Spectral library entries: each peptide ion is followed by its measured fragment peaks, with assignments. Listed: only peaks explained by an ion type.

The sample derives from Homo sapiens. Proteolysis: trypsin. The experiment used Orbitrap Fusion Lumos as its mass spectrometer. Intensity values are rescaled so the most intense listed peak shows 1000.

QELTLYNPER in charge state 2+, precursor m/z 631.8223
101.072	67 <a(1)>
175.119	186 <y(1)>
212.103	139 <internal-NP>
215.140	176 <internal-LT>
230.114	245 <a(2)>
240.098	310 <b(2)-18>
241.082	226 <b(2)-17>
258.110	264 <b(2)>
354.169	132 <b(3)-17>
371.194	153 <b(3)>
401.215	272 <y(3)>
455.214	188 <b(4)-17>
515.258	438 <y(4)>
622.820	971 <prec-18^2>
678.323	1000 <y(5)>
791.407	590 <y(6)>
892.456	697 <y(7)>
1005.541	629 <y(8)>
Estimated confidence: 0.99